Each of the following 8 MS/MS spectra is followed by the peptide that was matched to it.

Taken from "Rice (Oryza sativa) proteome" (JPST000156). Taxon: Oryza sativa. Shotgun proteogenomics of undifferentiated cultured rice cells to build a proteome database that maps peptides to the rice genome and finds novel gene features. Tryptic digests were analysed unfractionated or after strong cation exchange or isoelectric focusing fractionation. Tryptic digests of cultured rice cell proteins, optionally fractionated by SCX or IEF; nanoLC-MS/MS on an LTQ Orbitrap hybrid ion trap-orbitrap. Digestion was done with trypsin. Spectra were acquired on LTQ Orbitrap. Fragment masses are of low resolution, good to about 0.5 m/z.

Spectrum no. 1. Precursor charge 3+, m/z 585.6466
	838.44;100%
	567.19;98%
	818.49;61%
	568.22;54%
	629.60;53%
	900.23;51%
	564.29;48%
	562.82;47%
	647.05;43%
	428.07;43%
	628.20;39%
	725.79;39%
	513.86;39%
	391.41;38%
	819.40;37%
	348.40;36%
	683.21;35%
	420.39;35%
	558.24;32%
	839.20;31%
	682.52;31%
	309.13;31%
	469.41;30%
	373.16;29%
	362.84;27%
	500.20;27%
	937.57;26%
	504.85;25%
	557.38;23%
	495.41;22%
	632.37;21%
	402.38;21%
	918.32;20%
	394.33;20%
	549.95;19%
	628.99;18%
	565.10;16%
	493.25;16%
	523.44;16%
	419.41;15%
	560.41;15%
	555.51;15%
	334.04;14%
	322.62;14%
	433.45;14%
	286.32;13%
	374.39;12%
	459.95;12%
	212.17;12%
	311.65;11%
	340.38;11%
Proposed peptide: AEDLAQPLVDAQIPFK (90%)
Observed mass: 1753.918 Da | Order taken from the database: A1-A5, P7-L8, D10-A11, Q12-I13, P14-K16
Ion assignments: 373.16: y3-H2O+ | 391.41: y3+ | 469.41: b9++ | 500.20: b5+ | 555.51: y10-H2O++ | 564.29: y10++ | 628.20: b6+ or y11++ | 632.37: y5+ | 683.21: b13++ | 818.49: y7+ | 819.40: y7+ iso1 | 838.44: b8+ | 937.57: b9+

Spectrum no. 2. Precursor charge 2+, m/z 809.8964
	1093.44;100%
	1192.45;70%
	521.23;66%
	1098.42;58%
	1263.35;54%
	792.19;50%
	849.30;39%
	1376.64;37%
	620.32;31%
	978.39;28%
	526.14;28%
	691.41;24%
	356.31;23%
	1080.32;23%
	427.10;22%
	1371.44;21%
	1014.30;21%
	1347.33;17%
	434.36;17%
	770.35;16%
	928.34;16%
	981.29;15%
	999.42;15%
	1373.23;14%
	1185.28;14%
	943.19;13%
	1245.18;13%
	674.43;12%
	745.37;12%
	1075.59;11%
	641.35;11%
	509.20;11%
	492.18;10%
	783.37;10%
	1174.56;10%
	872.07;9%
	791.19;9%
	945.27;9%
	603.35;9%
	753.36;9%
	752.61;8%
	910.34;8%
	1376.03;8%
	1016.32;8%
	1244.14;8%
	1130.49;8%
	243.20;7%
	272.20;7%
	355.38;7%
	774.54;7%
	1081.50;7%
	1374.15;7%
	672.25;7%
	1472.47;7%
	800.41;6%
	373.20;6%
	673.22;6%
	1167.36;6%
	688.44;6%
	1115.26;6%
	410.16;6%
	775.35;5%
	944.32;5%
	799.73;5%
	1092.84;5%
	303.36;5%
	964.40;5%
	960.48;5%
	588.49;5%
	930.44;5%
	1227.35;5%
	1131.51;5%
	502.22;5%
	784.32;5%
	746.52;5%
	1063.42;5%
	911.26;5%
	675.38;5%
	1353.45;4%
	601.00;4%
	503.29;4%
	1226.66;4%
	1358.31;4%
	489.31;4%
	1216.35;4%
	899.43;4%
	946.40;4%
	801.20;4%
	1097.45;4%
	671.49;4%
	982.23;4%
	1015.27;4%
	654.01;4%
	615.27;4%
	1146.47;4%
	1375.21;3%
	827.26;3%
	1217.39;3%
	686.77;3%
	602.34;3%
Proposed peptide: NQLAVDEGTAVSGETK (99%)
Observed mass: 1617.778 Da | Order taken from the database: N1-Q2, G13-E14
Ion assignments: 243.20: b2+ | 356.31: b3+ | 410.16: b4-NH3+ | 427.10: b4+ | 434.36: y4+ | 509.20: b5-NH3+ | 521.23: y5+ | 526.14: b5+ | 603.35: y6-NH3+ | 620.32: y6+ | 641.35: b6+ | 691.41: y7+ | 753.36: b7-NH3+ or y15++ | 770.35: b7+ | 792.19: y8+ | 827.26: b8+ | 849.30: y9+ | 910.34: b9-H2O+ | 928.34: b9+ | 960.48: y10-H2O+ | 978.39: y10+ | 981.29: b10-H2O+ | 999.42: b10+ | 1080.32: b11-H2O+ | 1093.44: y11+ | 1098.42: b11+ | 1167.36: b12-H2O+ | 1174.56: y12-H2O+ | 1185.28: b12+ | 1192.45: y12+ | 1263.35: y13+ | 1353.45: b14-H2O+ | 1371.44: b14+ | 1376.64: y14+ | 1472.47: b15+

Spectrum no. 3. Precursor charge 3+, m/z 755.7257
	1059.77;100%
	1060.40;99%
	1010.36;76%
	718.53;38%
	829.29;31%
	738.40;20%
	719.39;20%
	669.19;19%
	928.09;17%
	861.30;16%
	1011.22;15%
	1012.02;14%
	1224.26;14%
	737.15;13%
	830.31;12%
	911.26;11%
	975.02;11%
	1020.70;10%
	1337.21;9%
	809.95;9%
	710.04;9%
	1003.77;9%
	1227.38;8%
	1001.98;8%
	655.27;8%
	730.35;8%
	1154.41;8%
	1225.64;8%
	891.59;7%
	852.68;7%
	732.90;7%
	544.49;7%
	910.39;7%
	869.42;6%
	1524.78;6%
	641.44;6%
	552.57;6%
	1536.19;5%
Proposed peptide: LINSDSDFFANLVVDAVQAVK (90%)
Observed mass: 2264.155 Da | Order taken from the database: L1-N11, D15-A16, V17-Q18
Ion assignments: 669.19: b12++ | 710.04: b13-H2O++ or b13-NH3++ | 718.53: b13++ | 730.35: y7+ | 829.29: y8+ | 830.31: y8+ iso1 | 861.30: b16++ | 911.26: y9-NH3+ or b17++ | 928.09: y9+ | 975.02: b18++ | 1010.36: b19++ | 1059.77: b20++ | 1224.26: b11+ | 1337.21: b12+

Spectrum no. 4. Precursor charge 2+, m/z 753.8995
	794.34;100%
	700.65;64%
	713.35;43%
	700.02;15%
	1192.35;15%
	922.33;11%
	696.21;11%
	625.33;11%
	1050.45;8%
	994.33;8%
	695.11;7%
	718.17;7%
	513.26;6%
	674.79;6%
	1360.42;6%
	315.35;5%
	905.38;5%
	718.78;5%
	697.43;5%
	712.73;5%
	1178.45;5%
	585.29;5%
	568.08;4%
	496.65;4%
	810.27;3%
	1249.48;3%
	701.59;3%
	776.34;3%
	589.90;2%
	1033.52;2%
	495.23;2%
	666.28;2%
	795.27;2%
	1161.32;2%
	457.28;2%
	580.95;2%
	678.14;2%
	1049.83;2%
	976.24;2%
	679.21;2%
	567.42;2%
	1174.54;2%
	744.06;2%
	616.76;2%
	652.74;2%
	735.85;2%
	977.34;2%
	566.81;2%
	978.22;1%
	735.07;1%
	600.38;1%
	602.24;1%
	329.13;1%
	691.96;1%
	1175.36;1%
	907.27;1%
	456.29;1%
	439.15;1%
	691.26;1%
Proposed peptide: SAVAQQQPPSPTPAK (99%)
Observed mass: 1505.784 Da | Order taken from the database: S1-A2, P9-S10, P11-T12, P13-A14
Ion assignments: 457.28: b5+ | 495.23: y5-H2O+ | 513.26: y5+ | 568.08: b6-NH3+ | 585.29: b6+ | 589.90: y11++ | 625.33: y12++ | 674.79: y13++ | 695.11: b7-H2O+ | 696.21: b7-NH3+ | 713.35: b7+ | 776.34: y8-H2O+ | 794.34: y8+ | 795.27: y8+ iso1 | 810.27: b8+ | 905.38: y9-NH3+ | 922.33: y9+ | 994.33: b10+ | 1033.52: y10-NH3+ | 1050.45: y10+ | 1178.45: y11+ | 1192.35: b12+ | 1249.48: y12+ | 1360.42: b14+

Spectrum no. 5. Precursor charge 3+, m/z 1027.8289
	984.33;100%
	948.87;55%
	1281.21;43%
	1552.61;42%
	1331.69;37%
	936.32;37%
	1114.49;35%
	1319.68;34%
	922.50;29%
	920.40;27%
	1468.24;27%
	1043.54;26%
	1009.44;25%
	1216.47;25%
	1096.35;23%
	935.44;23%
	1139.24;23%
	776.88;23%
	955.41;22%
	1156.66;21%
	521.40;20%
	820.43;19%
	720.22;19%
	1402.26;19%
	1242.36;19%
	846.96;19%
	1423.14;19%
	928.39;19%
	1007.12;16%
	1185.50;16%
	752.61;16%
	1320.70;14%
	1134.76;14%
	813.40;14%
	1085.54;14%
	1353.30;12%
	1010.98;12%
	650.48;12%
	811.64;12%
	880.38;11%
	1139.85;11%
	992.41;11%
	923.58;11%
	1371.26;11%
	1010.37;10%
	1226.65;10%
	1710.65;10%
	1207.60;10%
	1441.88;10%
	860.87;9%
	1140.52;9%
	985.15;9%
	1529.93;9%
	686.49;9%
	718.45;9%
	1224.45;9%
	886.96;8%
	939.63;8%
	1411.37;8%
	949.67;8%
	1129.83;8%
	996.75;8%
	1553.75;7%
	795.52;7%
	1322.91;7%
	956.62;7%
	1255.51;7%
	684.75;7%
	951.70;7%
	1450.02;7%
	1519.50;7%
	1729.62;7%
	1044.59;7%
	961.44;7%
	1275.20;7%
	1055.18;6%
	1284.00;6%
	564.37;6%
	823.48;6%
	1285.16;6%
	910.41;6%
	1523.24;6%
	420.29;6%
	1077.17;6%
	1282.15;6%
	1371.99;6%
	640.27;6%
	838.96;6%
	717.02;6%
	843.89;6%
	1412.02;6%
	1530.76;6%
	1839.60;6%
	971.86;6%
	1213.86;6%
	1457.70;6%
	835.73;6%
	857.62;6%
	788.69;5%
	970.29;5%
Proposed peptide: VPIPTGQVYAINDALSAEGAADDYETC[+57.0215]LK (99%)
Observed mass: 3080.465 Da | Order taken from the database: V1-Y9, A10-I11, N12-D13, C27-L28
Ion assignments: 420.29: y3+ | 521.40: y4+ | 686.49: y12++ | 720.22: b14++ | 776.88: b15++ | 813.40: y6+ | 820.43: b16++ | 846.96: b17-H2O++ | 857.62: y16++ | 910.41: y7-H2O+ | 920.40: b18++ | 928.39: y7+ | 948.87: b19++ | 955.41: b9+ | 971.86: y18++ | 984.33: b20++ | 1009.44: b10-NH3+ | 1010.37: b10-NH3+ iso1 | 1010.98: b21-H2O++ | 1043.54: y8+ | 1044.59: y8+ iso1 | 1096.35: y9-H2O+ | 1114.49: y9+ | 1185.50: y10+ | 1207.60: b24-H2O++ | 1216.47: b24++ | 1224.45: y11-H2O+ | 1242.36: y11+ | 1281.21: b25++ | 1331.69: b26++ | 1371.26: y12+ | 1468.24: b28++ | 1552.61: b15+ | 1553.75: b15+ iso1 | 1710.65: b17+

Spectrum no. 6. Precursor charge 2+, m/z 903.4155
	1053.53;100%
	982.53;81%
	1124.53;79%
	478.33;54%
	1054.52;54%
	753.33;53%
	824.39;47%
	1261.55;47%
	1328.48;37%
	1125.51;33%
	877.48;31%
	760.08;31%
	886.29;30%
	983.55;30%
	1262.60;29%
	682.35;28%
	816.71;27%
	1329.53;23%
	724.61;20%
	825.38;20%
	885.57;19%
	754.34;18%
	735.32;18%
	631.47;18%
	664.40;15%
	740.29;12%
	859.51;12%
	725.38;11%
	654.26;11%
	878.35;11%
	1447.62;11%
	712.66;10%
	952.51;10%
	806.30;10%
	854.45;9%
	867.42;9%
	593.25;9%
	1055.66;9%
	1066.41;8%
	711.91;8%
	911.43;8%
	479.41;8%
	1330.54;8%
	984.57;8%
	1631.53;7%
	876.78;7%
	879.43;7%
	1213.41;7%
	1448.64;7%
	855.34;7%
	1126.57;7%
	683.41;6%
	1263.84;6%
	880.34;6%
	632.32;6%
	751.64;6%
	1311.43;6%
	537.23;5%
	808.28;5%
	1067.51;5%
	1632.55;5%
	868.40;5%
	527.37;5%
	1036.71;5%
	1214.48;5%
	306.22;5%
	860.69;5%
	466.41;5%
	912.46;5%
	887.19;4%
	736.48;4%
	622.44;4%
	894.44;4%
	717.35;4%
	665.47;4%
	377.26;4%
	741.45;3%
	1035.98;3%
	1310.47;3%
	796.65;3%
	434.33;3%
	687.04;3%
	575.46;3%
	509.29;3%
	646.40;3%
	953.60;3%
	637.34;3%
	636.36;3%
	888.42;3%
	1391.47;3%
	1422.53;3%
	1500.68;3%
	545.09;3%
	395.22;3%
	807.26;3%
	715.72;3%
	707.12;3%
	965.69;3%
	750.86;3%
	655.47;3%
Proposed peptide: SSLAGEHAAAGNFDTAMR (99%)
Observed mass: 1804.816 Da | Order taken from the database: S1-L3, G5-E6, M17-R18
Ion assignments: 306.22: y2+ | 377.26: y3+ | 478.33: y4+ | 479.41: y4+ iso1 | 593.25: y5+ | 631.47: y12++ | 654.26: a7+ | 664.40: b7-H2O+ | 665.47: b7-H2O+ iso1 | 682.35: b7+ | 683.41: b7+ iso1 | 724.61: y14++ | 735.32: b8-H2O+ | 736.48: b8-H2O+ iso1 | 740.29: y6+ | 741.45: y6+ iso1 | 753.33: b8+ | 754.34: b8+ iso1 | 760.08: y15++ | 806.30: b9-H2O+ | 807.26: b9-H2O+ iso1 | 816.71: y16++ or b17++ | 824.39: b9+ | 825.38: b9+ iso1 | 854.45: y7+ | 867.42: a10+ | 877.48: b10-H2O+ | 878.35: b10-H2O+ iso1 | 911.43: y8+ | 912.46: y8+ iso1 | 952.51: b11+ | 953.60: b11+ iso1 | 982.53: y9+ | 983.55: y9+ iso1 | 1053.53: y10+ | 1054.52: y10+ iso1 | 1066.41: b12+ | 1067.51: b12+ iso1 | 1124.53: y11+ | 1125.51: y11+ iso1 | 1261.55: y12+ | 1262.60: y12+ iso1 | 1328.48: b14+ | 1329.53: b14+ iso1 | 1447.62: y14+ | 1448.64: y14+ iso1

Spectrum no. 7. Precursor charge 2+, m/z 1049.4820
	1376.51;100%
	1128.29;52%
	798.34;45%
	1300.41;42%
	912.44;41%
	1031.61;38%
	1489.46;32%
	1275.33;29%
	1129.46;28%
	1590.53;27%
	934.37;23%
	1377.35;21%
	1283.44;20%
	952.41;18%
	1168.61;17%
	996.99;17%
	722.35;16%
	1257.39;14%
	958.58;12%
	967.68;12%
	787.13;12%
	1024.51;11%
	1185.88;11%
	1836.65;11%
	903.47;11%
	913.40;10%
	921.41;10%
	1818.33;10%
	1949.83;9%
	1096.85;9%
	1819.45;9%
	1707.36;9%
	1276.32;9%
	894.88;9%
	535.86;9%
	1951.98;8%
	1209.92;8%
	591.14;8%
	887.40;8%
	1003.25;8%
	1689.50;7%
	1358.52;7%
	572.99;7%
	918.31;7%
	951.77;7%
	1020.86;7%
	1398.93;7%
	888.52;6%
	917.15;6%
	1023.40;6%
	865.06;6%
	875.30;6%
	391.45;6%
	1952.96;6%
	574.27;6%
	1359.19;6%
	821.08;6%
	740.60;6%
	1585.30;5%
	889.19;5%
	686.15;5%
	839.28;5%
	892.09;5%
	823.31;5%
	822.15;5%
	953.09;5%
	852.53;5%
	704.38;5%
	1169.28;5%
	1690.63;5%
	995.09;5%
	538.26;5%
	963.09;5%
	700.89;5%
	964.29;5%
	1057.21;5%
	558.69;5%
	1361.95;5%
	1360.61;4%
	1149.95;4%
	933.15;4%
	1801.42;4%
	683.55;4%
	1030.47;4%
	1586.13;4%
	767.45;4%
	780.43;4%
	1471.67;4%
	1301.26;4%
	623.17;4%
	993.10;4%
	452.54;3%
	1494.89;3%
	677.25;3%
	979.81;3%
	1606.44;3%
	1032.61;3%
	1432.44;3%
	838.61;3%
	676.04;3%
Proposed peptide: SGYSITLTFSENPYFEDK (99%)
Observed mass: 2096.949 Da | Order taken from the database: S1-I5, P13-Y14, F15-E16, D17-K18
Ion assignments: 538.26: y4+ | 591.14: b6-H2O+ | 704.38: b7-H2O+ | 722.35: b7+ | 798.34: y6+ | 823.31: b8+ | 912.44: y7+ | 913.40: y7+ iso1 | 952.41: b9-H2O+ | 996.99: y17-H2O++ | 1023.40: y8-H2O+ | 1057.21: b10+ | 1128.29: y9+ | 1129.46: y9+ iso1 | 1257.39: y10-H2O+ | 1275.33: y10+ | 1276.32: y10+ iso1 | 1283.44: b12-NH3+ | 1300.41: b12+ | 1301.26: b12+ iso1 | 1358.52: y11-H2O+ | 1376.51: y11+ | 1377.35: y11+ iso1 | 1489.46: y12+ | 1590.53: y13+ | 1689.50: b15-H2O+ | 1836.65: b16+

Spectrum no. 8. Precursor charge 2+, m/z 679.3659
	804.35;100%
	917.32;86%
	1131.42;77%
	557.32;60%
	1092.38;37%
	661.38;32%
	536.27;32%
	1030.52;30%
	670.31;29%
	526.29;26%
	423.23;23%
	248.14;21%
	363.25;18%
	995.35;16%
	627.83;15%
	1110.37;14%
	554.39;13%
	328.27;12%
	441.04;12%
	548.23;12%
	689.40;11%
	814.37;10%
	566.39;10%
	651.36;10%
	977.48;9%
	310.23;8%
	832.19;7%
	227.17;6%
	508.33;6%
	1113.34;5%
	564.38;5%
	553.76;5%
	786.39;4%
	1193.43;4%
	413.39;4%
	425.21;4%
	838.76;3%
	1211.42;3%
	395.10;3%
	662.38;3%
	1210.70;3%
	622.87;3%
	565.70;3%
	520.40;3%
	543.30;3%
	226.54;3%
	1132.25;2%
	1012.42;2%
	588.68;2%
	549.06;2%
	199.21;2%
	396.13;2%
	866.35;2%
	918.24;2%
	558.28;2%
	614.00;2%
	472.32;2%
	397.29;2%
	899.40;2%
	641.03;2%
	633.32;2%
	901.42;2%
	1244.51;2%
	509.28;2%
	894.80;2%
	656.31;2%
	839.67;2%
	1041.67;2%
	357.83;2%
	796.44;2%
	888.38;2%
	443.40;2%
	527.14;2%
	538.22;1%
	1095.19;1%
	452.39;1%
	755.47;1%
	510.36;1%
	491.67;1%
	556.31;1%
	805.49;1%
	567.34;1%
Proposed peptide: LLTLLDYYDTK (99%)
Observed mass: 1356.717 Da | Order taken from the database: none
Ion assignments: 199.21: a2+ | 227.17: b2+ | 248.14: y2+ | 310.23: b3-H2O+ | 328.27: b3+ | 363.25: y3+ | 413.39: a4+ | 423.23: b4-H2O+ | 441.04: b4+ | 508.33: y4-H2O+ | 526.29: y4+ | 527.14: y4+ iso1 | 536.27: b5-H2O+ | 554.39: b5+ | 557.32: y9-H2O++ | 566.39: y9++ | 622.87: y10++ | 651.36: b6-H2O+ | 670.31: precursor-H2O++ | 689.40: y5+ | 786.39: y6-H2O+ | 804.35: y6+ | 805.49: y6+ iso1 | 814.37: b7-H2O+ | 917.32: y7+ | 918.24: y7+ iso1 | 977.48: b8-H2O+ | 995.35: b8+ | 1012.42: y8-H2O+ | 1030.52: y8+ | 1110.37: b9+ | 1131.42: y9+ | 1132.25: y9+ iso1 | 1211.42: b10+